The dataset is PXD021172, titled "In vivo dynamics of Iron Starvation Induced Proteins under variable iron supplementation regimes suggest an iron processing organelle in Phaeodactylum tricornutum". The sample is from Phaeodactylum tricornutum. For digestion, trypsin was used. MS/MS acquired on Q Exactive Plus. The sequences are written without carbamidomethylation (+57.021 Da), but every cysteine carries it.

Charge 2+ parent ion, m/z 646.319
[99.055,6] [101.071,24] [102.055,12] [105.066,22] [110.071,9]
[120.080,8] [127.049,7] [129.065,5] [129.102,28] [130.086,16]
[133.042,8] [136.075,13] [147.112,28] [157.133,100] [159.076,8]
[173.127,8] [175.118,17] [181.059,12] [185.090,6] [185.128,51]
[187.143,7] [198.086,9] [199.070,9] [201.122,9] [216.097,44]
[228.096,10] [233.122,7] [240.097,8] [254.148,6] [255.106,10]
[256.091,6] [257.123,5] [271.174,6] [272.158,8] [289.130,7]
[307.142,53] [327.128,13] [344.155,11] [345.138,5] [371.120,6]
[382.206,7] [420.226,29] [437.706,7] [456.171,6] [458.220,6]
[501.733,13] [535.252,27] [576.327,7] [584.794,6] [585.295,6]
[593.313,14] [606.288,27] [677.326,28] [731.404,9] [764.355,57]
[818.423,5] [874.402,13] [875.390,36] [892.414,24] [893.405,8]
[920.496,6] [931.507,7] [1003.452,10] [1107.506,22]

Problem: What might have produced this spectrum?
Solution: ALSQQSAADLCK, probability 99%

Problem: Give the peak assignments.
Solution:
Imm-Q	101.071
y1-H2O	129.102
y1-NH3	130.086
Imm-C(cam)	133.042
y1	147.112
a2	157.133
int. SA	159.076
int. LS-CO	173.127
b2	185.128
int. SQ-H2O	198.086
int. LS	201.122
int. SQ	216.097
b3-H2O	254.148
int. QQ	257.123
b3	272.158
y2-H2O	289.130
y2	307.142
int. SQQ	344.155
int. SAAD	345.138
b4-H2O	382.206
y3	420.226
y8-H2O(2+)	437.706
y9-H2O(2+)	501.733
y4	535.252
y5	606.288
y6	677.326
y7	764.355
y8-H2O	874.402
y8-NH3	875.390
y8	892.414
y9-NH3	1003.452
y10	1107.506

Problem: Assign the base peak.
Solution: m/z 157.133 is due to a2, that is, the first 2 residues (AL), charge 1+, minus CO.

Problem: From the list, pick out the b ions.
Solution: b2 and b3.

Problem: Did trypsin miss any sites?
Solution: Zero missed sites.

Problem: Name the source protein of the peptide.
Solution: Sugar phosphate transporter domain-containing protein (Tpt5, B7G197), residues 320 to 331.